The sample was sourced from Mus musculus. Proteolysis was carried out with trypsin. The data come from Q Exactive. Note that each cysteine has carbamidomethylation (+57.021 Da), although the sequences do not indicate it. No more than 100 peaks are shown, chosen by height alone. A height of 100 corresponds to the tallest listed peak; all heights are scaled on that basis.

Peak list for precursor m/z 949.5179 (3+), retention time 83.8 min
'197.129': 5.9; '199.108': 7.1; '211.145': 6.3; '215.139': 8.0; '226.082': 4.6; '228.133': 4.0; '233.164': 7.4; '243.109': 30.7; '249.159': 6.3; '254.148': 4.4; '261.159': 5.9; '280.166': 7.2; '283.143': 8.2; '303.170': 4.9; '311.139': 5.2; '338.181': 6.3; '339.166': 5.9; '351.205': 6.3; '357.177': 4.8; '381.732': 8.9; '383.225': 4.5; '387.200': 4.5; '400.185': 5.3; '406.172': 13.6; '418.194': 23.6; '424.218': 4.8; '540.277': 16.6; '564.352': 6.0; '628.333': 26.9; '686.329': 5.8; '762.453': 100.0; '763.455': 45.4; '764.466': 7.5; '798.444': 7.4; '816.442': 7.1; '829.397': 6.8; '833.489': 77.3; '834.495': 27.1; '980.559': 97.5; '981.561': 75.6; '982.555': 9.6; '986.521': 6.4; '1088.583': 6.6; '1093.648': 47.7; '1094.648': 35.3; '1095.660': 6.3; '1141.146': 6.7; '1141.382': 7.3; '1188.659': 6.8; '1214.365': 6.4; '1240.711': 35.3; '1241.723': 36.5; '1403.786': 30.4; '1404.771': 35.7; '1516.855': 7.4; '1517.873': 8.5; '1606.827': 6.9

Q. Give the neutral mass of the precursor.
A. 2845.532 Da [(m/z − 1.00728) × 3].

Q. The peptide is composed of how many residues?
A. 24 residues long.

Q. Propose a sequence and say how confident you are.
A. SSKDPLPTVNQYLYFLFAPTLIYR, very strong

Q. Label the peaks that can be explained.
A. 197.129 internal TL-H2O; 199.108 internal PT; 211.145 internal PL; 215.139 internal TL; 233.164 internal FL-CO; 243.109 internal NQ; 261.159 internal FL; 283.143 internal YF-CO; 303.170 b3; 311.139 internal YF; 338.181 y2; 381.732 y6++; 400.185 b4-H2O; 406.172 internal NQY; 418.194 b4; 540.277 internal PTVNQ; 564.352 y4; 628.333 b6; 762.453 y6; 763.455 y6 13C; 833.489 y7; 834.495 y7 13C; 980.559 y8; 981.561 y8 13C; 1093.648 y9; 1094.648 y9 13C; 1095.660 y9 13C2; 1240.711 y10; 1241.723 y10 13C; 1403.786 y11; 1516.855 y12; 1606.827 b14

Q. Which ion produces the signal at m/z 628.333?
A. m/z 628.333 represents b6, namely the first 6 residues (SSKDPL), charge 1+.

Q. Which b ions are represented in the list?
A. b3, b4, b6 and b14.

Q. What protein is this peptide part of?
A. Sterol O-acyltransferase 1 (Soat1, Q61263), residues 276 to 299.

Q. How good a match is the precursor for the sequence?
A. The deviation from the calculated m/z of 949.5091 is +9.3 ppm.